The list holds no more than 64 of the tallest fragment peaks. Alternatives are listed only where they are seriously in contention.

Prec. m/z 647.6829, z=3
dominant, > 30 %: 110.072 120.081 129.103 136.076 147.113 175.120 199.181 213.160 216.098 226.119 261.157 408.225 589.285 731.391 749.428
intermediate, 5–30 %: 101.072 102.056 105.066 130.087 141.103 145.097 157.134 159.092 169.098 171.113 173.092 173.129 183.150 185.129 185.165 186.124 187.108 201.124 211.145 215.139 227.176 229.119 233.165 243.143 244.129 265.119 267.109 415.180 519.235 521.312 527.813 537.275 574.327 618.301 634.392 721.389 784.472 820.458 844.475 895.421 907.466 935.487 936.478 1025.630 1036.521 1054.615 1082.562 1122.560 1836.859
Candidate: IIGK[Carbamidomethyl]TFTSTDADLLFNK
Estimated probability: 0.50
Not ruled out: [Carbamidomethyl]-IIGKTFTSTDADLLFNK (0.20); other (0.30)
Positional isomers that this scan does not fully resolve.
Observed mass: 1940.027 Da
Assigned peaks, taking the likeliest candidate: 199.181: a2, 120.081: imm. F, 129.103: y1-H2O, 261.157: y2, 408.225: y3, 147.113: y1, 227.176: b2, 521.312: y4, 634.392: y5, 820.458: y7, 130.087: y1-NH3, 935.487: y8, 244.129: y2-NH3, 415.180: internal DADL, 243.143: y2-H2O

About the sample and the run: Taxon: Trypanosoma brucei. Recorded for this sample: material: cells; time: bloodstream form. The proteins had been digested by trypsin. Instrument | Q Exactive. Fragments with a clear isotope pattern were recalculated as singly charged ions.